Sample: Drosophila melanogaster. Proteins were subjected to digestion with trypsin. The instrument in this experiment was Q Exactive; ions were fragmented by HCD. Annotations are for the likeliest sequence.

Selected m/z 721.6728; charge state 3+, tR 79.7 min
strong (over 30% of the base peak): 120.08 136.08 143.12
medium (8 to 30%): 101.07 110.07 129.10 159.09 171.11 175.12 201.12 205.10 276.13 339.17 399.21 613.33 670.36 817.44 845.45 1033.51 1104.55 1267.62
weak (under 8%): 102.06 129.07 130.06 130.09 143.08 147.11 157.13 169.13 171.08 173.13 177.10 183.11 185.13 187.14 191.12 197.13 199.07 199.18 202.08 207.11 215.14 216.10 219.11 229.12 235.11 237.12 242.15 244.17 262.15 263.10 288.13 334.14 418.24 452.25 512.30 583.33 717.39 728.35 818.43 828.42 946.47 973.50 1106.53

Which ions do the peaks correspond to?
101.07: internal-GA-CO, 102.06: imm E, 110.07: imm H, 120.08: imm F, 129.07: internal-GA, 136.08: imm Y, 143.12: a2, 157.13: internal-AL-CO, 171.11: b2, 175.12: y1, 177.10: internal-FG-CO, 185.13: internal-AL, 191.12: internal-AF-CO, 205.10: internal-FG, 207.11: internal-YA-CO, 219.11: internal-AF, 235.11: internal-YA, 262.15: y2, 263.10: internal-FD, 276.13: internal-FGA, 334.14: internal-AFD, 399.21: y3, 512.30: y4, 583.33: y5, 670.36: y6, 728.35: y13++, 817.44: y7, 946.47: y8, 1033.51: y9, 1104.55: y10, 1267.62: y11

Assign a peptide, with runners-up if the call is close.
GIFGAFDSTYASEFSALHSR - 99%

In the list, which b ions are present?
b2.

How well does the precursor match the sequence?
By calculation the m/z is 721.6762, which means an error of -4.8 ppm.

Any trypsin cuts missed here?
Count: 0.

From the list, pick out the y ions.
y1, y2, y3, y4, y5, y6, y7, y8, y9, y10, y11 and y13.